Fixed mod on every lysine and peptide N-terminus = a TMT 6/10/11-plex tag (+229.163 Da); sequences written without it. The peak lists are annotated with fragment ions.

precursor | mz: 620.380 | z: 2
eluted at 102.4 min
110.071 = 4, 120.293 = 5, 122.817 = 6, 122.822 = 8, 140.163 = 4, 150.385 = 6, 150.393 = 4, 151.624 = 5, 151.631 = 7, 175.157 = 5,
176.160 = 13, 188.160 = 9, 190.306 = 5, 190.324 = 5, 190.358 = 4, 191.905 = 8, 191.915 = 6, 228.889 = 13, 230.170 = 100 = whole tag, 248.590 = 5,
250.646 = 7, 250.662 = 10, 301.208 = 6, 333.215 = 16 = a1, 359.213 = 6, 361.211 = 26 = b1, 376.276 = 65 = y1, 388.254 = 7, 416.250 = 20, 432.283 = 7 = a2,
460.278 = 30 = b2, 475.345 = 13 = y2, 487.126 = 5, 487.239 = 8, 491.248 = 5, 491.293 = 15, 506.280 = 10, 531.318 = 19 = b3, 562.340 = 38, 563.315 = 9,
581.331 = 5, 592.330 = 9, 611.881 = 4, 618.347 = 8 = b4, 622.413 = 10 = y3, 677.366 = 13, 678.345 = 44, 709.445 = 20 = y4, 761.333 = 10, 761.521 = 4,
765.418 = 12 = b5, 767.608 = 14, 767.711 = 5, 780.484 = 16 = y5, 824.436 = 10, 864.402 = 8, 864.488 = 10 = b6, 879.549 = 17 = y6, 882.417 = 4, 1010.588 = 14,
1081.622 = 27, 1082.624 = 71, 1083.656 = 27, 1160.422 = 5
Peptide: MVASFVK (firm, 99%)
Modifications: only the fixed ones
Elemental formula: C52[13C]8H100N10[15N]2O13S
Theoretical neutral mass: 1238.7463 Da
Matched intensity: 40%
Bonds covered: 6 of 6
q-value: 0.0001

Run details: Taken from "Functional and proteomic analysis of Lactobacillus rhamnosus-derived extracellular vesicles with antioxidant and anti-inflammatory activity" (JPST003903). The material is from Lacticaseibacillus rhamnosus. Sample conditions: strain: BS-Pro-8 (KCTC 15876BP); material: bacterial vesicles (extracellular vesicles and cell-derived vesicles, pooled); method: TMT 6-plex, nano-LC C18, Orbitrap Exploris 480; tmt channels: extracellular vesicles and cell-derived vesicles. Digested with trypsin. Tandem mass spectra were obtained by HCD.